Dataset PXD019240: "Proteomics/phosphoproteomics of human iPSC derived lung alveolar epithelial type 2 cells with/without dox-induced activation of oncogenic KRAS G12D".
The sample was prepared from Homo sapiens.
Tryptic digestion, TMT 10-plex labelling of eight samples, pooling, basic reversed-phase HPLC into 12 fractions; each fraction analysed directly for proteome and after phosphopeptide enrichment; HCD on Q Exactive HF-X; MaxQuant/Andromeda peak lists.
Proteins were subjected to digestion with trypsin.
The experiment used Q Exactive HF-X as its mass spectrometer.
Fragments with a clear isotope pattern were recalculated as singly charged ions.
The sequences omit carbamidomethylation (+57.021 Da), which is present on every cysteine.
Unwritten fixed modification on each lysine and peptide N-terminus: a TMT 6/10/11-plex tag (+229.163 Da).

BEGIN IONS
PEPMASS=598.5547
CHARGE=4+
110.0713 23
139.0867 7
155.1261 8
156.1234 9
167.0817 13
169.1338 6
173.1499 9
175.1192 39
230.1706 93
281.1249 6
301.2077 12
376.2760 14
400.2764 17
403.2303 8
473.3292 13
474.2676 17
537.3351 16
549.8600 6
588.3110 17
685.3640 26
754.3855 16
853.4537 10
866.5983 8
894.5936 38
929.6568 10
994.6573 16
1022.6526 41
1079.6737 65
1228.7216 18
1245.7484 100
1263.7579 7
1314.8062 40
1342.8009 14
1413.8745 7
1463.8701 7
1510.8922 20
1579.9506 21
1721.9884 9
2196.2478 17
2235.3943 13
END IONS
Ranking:
#1 AVHKQGPS[Phospho]PVS[Phospho]PNALDR, probability 0.99
Modified residues: phosphorylation on S8 and phosphorylation on S11 | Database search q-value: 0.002 | Taxon: Homo sapiens | Neutral mass: 2390.190 Da
What each peak is: {"175.1192": "y1", "403.2303": "y3", "474.2676": "y4", "588.3110": "y5", "685.3640": "y6", "301.2077": "b1", "400.2764": "b2", "537.3351": "b3", "894.5936": "b4", "1022.6526": "b5", "1079.6737": "b6", "754.3855": "y7-H3PO4", "853.4537": "y8-H3PO4", "1245.7484": "b8-H3PO4", "1342.8009": "b9-H3PO4", "866.5983": "a4", "994.6573": "a5", "110.0713": "immonium H", "230.1706": "tag ion"}